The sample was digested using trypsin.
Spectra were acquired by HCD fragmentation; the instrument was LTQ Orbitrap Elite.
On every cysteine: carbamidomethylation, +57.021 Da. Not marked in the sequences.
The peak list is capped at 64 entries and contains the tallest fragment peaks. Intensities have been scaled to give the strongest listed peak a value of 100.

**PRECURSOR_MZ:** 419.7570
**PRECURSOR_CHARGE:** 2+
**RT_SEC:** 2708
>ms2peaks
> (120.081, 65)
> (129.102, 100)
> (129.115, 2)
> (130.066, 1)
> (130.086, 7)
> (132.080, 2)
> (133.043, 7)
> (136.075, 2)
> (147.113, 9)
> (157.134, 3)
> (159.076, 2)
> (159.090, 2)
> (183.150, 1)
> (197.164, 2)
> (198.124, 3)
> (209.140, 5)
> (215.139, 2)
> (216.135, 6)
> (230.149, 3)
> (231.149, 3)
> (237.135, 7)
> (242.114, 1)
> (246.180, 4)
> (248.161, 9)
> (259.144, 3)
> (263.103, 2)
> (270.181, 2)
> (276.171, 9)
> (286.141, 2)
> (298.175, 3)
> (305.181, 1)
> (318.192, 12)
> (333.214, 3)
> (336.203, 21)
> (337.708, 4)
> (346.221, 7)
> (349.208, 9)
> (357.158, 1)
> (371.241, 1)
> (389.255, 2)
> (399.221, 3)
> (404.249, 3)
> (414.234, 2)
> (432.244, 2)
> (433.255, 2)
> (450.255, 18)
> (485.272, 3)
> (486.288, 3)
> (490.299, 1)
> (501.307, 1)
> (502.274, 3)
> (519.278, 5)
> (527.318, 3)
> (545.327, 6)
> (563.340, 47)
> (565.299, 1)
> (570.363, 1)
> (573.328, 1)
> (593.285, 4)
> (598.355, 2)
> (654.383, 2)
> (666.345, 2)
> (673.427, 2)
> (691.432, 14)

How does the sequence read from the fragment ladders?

Precursor (2+) at m/z 419.7570: neutral mass 837.499 Da.

y-ion ladder, read starting at the C-terminus, from H2O plus a proton (19.018):
y1 147.113: +128.095 = K
y2 248.161: +101.048 = T
y3 349.208: +101.047 = T
y4 450.255: +101.047 = T
y5 563.340: +113.085 = L/I
y6 691.432: +128.092 = K
From the end of the y ladder to the whole peptide (MH+): 147.07 = F

b series (read from the N-terminus; start 1.007, a proton):
b2 276.171: +275.164 = a gap that may be F + K (this step gives no order)
b3 389.255: +113.084 = L/I
b4 490.299: +101.044 = T
From the final b ion to the whole peptide (MH+ minus water): 330.20 = a gap (residues unknown)

The peptide matched here is FKITTTK; its mass is calculated as 837.496 Da. Note that the steps do not separate L from I.

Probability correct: 0.99
Fragment annotation:
* 129.102 = y1-H2O
* 120.081 = imm F
* 563.340 = y5
* 450.255 = y4
* 691.432 = y6
* 276.171 = b2
* 349.208 = y3
* 147.113 = y1
* 248.161 = y2
* 346.221 = y6(2+)
* 130.086 = y1-NH3
* 545.327 = y5-H2O
* 337.708 = y6-NH3(2+)
* 259.144 = b2-NH3
* 230.149 = y2-H2O
* 389.255 = b3
* 215.139 = internal-IT
* 432.244 = y4-H2O
* 673.427 = y6-H2O
* 371.241 = b3-H2O
* 490.299 = b4